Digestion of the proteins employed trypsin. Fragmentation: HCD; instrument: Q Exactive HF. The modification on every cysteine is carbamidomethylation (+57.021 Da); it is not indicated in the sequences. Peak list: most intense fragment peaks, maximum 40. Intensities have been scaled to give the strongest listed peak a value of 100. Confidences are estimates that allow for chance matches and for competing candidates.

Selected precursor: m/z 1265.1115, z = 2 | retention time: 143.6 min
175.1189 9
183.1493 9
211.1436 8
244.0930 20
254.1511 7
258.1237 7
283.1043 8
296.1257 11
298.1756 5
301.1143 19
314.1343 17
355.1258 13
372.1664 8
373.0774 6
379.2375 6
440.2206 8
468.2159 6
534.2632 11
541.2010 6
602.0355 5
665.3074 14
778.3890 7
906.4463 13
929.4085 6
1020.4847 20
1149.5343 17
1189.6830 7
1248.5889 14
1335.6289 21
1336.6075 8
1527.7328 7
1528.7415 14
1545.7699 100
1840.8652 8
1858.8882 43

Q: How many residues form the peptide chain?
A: 24 amino acid residues.

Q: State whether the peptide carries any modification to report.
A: The answer is no.

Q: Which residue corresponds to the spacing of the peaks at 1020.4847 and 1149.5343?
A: The step is 129.0496; glutamate (E) has residue mass 129.0426 and matches it.

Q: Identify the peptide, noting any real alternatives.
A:
  WANEGLPTDPLSVENGAIMSNASR (99%)

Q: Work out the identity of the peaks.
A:
- 1545.77: y15
- 1858.89: y18
- 1335.63: y13
- 1020.48: y10
- 244.09: int. NE
- 301.11: int. NEG
- 1149.53: y11
- 314.13: int. PTD
- 1528.74: y15-17
- 665.31: y6
- 1248.59: y12
- 906.45: y9
- 534.26: y5
- 296.13: int. PTD-18
- 175.12: y1
- 183.15: int. LP-28
- 1840.87: y18-18
- 211.14: int. LP
- 372.17: b3
- 283.10: int. NEG-18
- 258.12: b2
- 778.39: y7
- 541.20: b5-17
- 298.18: int. PLS